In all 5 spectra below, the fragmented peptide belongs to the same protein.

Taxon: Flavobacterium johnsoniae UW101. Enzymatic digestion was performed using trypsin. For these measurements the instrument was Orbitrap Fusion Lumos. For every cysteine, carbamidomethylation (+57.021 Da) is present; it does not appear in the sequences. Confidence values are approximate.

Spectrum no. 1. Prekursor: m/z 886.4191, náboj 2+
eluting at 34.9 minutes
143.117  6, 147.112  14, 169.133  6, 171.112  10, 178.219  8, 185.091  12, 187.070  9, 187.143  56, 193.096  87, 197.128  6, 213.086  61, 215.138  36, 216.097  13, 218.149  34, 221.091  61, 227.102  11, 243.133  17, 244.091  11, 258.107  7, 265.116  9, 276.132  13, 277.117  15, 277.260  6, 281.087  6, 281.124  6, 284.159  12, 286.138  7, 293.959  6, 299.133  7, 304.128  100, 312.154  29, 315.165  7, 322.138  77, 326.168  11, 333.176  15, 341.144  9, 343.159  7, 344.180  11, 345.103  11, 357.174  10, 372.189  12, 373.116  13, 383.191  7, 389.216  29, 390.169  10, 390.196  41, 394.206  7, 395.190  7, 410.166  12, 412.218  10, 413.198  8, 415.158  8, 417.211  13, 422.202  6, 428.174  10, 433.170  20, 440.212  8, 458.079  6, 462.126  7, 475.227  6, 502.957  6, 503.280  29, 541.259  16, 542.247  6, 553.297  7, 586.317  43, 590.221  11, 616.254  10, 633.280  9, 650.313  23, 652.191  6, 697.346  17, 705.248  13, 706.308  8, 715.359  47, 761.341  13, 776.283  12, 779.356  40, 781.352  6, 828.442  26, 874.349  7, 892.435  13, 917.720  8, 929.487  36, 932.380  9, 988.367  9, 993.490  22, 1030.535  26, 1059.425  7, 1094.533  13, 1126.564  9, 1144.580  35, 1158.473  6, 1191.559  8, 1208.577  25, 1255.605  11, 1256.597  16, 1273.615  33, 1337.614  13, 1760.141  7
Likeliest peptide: GYTLENTTIEM[Oxidation]LGN[Deamidated]AK, probability 98%
Assigned peaks: y1 (147.112), y2 (218.149), y3 (333.176), y4 (390.196), y5 (503.280), y6 (650.313), y8 (892.435), y10 (1094.533), y11 (1208.577), y12 (1337.614), b2 (221.091), b3 (322.138), b7 (779.356), b9 (993.490), y3-H2O (315.165), y6-CH4SO (586.317), y7-CH4SO (715.359), y8-CH4SO (828.442), y9-CH4SO (929.487), y10-CH4SO (1030.535), y11-CH4SO (1144.580), y11-NH3 (1191.559), y12-CH4SO (1273.615), b3-H2O (304.128), b4-H2O (417.211), b7-H2O (761.341), a2 (193.096), int GN[Deamidated]A (244.091), int LGN[Deamidated] (286.138), int TLE-H2O (326.168), int TLE (344.180), int LEN (357.174), int IEM[Oxidation] (390.169), int M[Oxidation]LGN[Deamidated] (433.170)

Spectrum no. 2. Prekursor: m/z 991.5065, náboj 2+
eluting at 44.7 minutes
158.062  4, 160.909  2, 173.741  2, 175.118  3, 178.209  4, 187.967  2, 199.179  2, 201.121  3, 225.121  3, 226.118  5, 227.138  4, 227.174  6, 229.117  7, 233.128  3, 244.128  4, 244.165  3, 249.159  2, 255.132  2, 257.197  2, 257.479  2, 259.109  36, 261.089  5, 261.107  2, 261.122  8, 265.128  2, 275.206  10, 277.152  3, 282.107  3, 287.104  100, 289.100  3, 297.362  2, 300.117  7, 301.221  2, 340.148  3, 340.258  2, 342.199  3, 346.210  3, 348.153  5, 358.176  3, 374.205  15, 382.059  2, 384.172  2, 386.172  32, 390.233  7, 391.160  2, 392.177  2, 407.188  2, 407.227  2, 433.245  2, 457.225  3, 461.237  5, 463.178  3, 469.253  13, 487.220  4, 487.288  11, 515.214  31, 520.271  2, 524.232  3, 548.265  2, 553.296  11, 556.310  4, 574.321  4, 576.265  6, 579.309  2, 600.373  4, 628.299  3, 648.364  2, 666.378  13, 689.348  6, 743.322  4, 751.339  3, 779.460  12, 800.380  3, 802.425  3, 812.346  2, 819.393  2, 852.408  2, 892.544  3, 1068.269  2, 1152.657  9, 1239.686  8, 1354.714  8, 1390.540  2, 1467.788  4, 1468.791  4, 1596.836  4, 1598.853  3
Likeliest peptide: [Delta:H(2)C(2)]-MEVELDSPYILLYDKK, probability 90%
Assigned peaks: y2 (275.206), y3 (390.233), y4 (553.296), y5 (666.378), y6 (779.460), y7 (892.544), y9 (1152.657), y10 (1239.686), y11 (1354.714), y12 (1467.788), y13 (1596.836), b1 (158.062), b2 (287.104), b3 (386.172), b4 (515.214), b5 (628.299), b6 (743.322), y2-H2O (257.197), y5-H2O (648.364), b7-H2O (812.346), a2 (259.109), a3 (358.176), a4 (487.220), int IL-CO (199.179), int EV-CO (201.121), int IL (227.174), int EV (229.117), int PY-CO (233.128), int DK (244.128), int YI-CO (249.159), int PY (261.122), int YI (277.152), int DSP-H2O (282.107), int DSP (300.117), int ILL (340.258), int VEL (342.199), int SPY (348.153), int PYI (374.205), int LYD (392.177), int YDK (407.188), int VELD (457.225), int SPYI (461.237), int DSPY (463.178), int PYIL (487.288), int LYDK (520.271), int PYILL (600.373), y12 13C (1468.791)

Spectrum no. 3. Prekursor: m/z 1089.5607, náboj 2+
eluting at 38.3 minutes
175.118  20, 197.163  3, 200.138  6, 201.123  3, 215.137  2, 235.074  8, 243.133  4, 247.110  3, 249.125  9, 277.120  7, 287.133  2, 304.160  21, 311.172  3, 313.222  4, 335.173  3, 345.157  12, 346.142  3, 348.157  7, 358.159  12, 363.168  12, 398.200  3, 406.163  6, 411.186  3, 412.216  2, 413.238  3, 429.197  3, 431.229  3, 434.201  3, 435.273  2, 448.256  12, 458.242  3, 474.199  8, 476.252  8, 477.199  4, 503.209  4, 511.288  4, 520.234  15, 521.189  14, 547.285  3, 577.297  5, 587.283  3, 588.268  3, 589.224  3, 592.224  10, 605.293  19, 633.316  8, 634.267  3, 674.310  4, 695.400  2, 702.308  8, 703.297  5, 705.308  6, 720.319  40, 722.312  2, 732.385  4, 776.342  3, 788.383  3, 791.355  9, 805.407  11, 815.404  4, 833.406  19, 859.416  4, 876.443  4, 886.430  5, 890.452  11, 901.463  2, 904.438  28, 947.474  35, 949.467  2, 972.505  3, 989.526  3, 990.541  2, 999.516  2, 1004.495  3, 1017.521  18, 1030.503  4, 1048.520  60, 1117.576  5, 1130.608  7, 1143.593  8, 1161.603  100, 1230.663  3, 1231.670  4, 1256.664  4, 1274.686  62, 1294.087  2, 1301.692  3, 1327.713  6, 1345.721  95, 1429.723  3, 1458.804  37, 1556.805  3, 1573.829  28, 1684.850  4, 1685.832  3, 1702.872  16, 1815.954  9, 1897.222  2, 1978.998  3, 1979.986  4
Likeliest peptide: KAM[Dioxidation]LEDIAILTGGTVISEER, probability 85%; alternatively something unlisted, probability 15%
Assigned peaks: y1 (175.118), y2 (304.160), y4 (520.234), y5 (633.316), y6 (732.385), y8 (890.452), y9 (947.474), y10 (1048.520), y11 (1161.603), y12 (1274.686), y14 (1458.804), y15 (1573.829), y16 (1702.872), y17 (1815.954), y18 (1978.998), b2 (200.138), b3 (363.168), b4 (476.252), b5 (605.293), b6 (720.319), b7 (833.406), b8 (904.438), b9 (1017.521), b10 (1130.608), y2-NH3 (287.133), y4-NH3 (503.209), y10-H2O (1030.503), y11-H2O (1143.593), y13-H2O (1327.713), y15-NH3 (1556.805), b3-H2O (345.157), b3-NH3 (346.142), b4-H2O (458.242), b5-H2O (587.283), b5-NH3 (588.268), b6-H2O (702.308), b6-NH3 (703.297), b8-H2O (886.430), b9-H2O (999.516), b14-NH3 (1429.723), a3 (335.173), a4 (448.256), a5 (577.297), a7 (805.407), a8 (876.443), a9 (989.526), int TV (201.123), int LT (215.137), int AM[Dioxidation] (235.074), int LE (243.133), int M[Dioxidation]L-CO (249.125), int M[Dioxidation]L (277.120), int AM[Dioxidation]L (348.157), int LED (358.159), int M[Dioxidation]LE (406.163), int DIAI (413.238), int EDIA (429.197), int AM[Dioxidation]LE (477.199), int M[Dioxidation]LED (521.189), y18 13C (1979.986)

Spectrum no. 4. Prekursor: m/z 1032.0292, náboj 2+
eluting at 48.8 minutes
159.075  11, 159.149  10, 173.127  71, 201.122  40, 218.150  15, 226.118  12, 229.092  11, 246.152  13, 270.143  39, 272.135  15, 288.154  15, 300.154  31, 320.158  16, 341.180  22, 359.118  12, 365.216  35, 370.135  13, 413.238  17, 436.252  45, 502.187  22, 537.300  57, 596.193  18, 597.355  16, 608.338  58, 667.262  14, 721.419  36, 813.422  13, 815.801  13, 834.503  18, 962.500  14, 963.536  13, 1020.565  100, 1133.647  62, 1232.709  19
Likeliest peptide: SISANNDEVIGELIATAFAK, probability 99%
Assigned peaks: y2 (218.150), y3 (365.216), y4 (436.252), y5 (537.300), y6 (608.338), y7 (721.419), y8 (834.503), y9 (963.536), y10 (1020.565), y11 (1133.647), y12 (1232.709), b2 (201.122), b3 (288.154), b3-H2O (270.143), b4-H2O (341.180), a2 (173.127), int SA (159.075), int NN (229.092), int IGE (300.154), int TAF (320.158), int NDE (359.118), int IGEL (413.238)

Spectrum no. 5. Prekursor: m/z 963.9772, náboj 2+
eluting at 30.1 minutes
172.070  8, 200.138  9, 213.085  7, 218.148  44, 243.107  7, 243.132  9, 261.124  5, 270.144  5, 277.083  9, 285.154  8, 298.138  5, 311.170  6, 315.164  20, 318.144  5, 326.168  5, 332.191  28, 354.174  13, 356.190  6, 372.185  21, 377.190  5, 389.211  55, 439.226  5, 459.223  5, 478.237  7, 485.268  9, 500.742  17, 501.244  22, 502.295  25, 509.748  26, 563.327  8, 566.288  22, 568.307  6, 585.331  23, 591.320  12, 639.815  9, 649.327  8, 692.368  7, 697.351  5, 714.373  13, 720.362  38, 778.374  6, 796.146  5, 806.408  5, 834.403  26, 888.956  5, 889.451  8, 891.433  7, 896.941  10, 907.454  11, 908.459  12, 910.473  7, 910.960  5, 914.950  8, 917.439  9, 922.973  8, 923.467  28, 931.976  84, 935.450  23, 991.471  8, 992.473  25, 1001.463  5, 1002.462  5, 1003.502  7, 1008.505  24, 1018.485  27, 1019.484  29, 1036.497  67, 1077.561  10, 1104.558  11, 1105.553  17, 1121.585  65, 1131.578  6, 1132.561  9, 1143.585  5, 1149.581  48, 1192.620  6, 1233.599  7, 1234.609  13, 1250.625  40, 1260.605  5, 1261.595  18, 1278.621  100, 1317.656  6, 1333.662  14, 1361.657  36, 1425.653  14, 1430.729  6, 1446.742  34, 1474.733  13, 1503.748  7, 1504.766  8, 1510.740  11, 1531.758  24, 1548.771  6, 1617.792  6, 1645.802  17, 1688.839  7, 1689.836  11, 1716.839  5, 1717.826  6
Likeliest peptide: RGYTLENTTIEM[Oxidation]LGNAK, probability 99%
Assigned peaks: y2 (218.148), y3 (332.191), y4 (389.211), y5 (502.295), y6 (649.327), y7 (778.374), b3 (377.190), b4 (478.237), b5 (591.320), b6 (720.362), b7 (834.403), b8 (935.450), b9 (1036.497), b10 (1149.581), b11 (1278.621), b11²⁺ (639.815), b12 (1425.653), y2-H2O (200.138), y3-NH3 (315.164), y4-NH3 (372.185), y5-NH3 (485.268), y6-CH4SO (585.331), y7-CH4SO (714.373), y11-CH4SO (1143.585), b8-H2O (917.439), b8-H2O²⁺ (459.223), b9-H2O (1018.485), b9-H2O²⁺ (509.748), b10-H2O (1131.578), b10-NH3 (1132.561), b10-H2O²⁺ (566.288), b11-H2O (1260.605), b11-NH3 (1261.595), b12-CH4SO (1361.657), b13-CH4SO (1474.733), b14-CH4SO (1531.758), b15-CH4SO (1645.802), b16-CH4SO (1716.839), a5 (563.327), a6 (692.368), a7 (806.408), a8 (907.454), a9 (1008.505), a10 (1121.585), a11 (1250.625), precursor-CH4SO²⁺ (931.976), int GN (172.070), int GNA (243.107), int LE (243.132), int M[Oxidation]L (261.124), int EM[Oxidation] (277.083), int LGN (285.154), int M[Oxidation]LG (318.144), int LGNA (356.190), a8 13C (908.459), b9-H2O 13C (1019.484)

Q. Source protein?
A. Chaperonin GroEL (groEL, A5FIV1).

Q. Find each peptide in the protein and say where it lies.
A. SISANNDEVIGELIATAFAK (149-168), MEVELDSPYILLYDKK (211-226), KAMLEDIAILTGGTVISEER (286-305), RGYTLENTTIEMLGNAK (305-321), GYTLENTTIEMLGNAK (306-321).

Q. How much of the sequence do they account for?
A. 13% coverage, from 72 of 543 residues.